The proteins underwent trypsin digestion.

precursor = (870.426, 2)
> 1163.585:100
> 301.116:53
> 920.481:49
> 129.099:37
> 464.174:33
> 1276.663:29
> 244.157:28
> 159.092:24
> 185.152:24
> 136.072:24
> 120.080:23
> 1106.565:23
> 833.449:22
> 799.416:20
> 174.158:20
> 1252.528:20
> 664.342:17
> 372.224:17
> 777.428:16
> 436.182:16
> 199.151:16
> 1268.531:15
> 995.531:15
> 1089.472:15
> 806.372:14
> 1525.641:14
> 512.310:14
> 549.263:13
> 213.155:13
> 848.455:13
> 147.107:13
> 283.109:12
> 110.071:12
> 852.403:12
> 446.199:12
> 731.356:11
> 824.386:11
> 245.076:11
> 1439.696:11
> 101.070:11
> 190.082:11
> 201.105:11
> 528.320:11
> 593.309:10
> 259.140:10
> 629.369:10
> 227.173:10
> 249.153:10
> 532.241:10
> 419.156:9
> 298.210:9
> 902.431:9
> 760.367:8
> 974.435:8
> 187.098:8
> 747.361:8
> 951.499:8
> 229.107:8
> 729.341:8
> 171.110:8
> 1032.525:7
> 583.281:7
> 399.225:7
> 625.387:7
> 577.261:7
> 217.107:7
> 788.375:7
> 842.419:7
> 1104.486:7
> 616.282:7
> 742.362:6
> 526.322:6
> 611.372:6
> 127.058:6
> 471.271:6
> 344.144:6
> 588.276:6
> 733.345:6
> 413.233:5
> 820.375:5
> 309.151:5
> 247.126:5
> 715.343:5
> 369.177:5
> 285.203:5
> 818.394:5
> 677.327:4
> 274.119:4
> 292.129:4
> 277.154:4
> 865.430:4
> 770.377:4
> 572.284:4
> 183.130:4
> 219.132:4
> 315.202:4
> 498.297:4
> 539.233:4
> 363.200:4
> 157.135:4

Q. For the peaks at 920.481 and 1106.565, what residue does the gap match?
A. Measured gap 186.084 versus residue mass 186.079: a match to tryptophan (W).

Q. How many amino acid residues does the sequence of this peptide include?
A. Number of residues: 17.

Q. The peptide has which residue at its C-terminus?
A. Residue: lysine (K).

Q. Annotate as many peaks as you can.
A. y3 +APK at 315.202; y4 +G at 372.224; y6 +GV at 528.320; y7 +T at 629.369; y9 +GF at 833.449; y10 +S at 920.481; y11 +W at 1106.565; y12 +G at 1163.585; y13 +I at 1276.663; b3 +DGQ at 301.116; b4 +Y at 464.174; b5 +I at 577.261; b7 +GW at 820.375; b6-H2O at 616.282; b12-NH3 at 1252.528; a4 at 436.182; a5 at 549.263; SGF-H2O internal at 274.119; SGF internal at 292.129; imm Q at 101.070; imm F at 120.080; imm W at 159.092

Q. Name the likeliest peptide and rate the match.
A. DGQYIGWSGFTGVGAPK
Chance of being right: 99%